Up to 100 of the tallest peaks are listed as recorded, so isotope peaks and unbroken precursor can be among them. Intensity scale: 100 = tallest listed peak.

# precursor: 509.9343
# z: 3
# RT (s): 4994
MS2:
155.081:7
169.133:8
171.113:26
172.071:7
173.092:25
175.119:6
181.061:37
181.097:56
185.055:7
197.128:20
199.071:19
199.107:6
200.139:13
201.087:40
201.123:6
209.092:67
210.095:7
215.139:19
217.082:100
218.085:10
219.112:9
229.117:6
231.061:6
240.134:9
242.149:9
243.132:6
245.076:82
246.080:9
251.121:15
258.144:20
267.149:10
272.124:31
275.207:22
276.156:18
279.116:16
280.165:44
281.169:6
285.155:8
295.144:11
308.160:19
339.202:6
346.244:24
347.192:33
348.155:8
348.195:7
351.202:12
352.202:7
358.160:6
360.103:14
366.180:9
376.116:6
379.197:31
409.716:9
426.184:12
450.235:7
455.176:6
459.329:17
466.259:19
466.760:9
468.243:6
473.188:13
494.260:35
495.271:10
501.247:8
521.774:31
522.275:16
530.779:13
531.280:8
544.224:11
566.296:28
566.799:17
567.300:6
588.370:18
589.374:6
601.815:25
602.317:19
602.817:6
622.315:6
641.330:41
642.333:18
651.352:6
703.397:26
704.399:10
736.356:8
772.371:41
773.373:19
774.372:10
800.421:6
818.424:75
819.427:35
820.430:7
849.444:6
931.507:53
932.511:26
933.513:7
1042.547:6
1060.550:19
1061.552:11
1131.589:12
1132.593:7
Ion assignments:
  199.11 a2
  209.09 b2-H2O
  210.10 b2-H2O M+1
  242.15 internal VAA
  272.12 internal AAE
  275.21 y2
  308.16 b3-H2O
  339.20 internal PVAA
  346.24 y3
  358.16 internal EID
  360.10 internal DDE
  379.20 b4-H2O
  409.72 y7 2+
  450.24 b5-H2O
  459.33 y4
  466.26 y8 2+
  466.76 y8 2+ M+1
  468.24 b5
  473.19 internal EIDD
  521.77 y9-H2O 2+
  522.28 y9-H2O 2+ M+1
  530.78 y9 2+
  531.28 y9 2+ M+1
  566.30 y10 2+
  566.80 y10 2+ M+1
  567.30 y10 2+ M+2
  588.37 y5
  589.37 y5 M+1
  601.82 y11 2+
  602.32 y11 2+ M+1
  602.82 y11 2+ M+2
  651.35 y12 2+
  703.40 y6
  704.40 y6 M+1
  800.42 y7-H2O
  818.42 y7
  819.43 y7 M+1
  820.43 y7 M+2
  931.51 y8
  932.51 y8 M+1
  933.51 y8 M+2
  1042.55 y9-H2O
  1060.55 y9
  1061.55 y9 M+1
  1131.59 y10
  1132.59 y10 M+1
Putative peptide: EPVAAEIDDELAKK
Probability: 99%
Share of listed intensity explained: 45% | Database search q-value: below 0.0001 | Protein: Trigger factor (tig, Q5LR43) | Protein positions: 246-259
Another precursor seems to contribute: DEMFFAEK/2 at m/z 508.72, with b2 245.08, y2 276.16, y3 347.19, b3 376.12, y4 494.26, y5 641.33, y6 772.37

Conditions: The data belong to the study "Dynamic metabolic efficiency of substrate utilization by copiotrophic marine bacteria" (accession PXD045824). The study covers Alteromonas macleodii and Ruegeria pomeroyi DSS-3. The protease used was trypsin. The mass spectrometer was Orbitrap Fusion.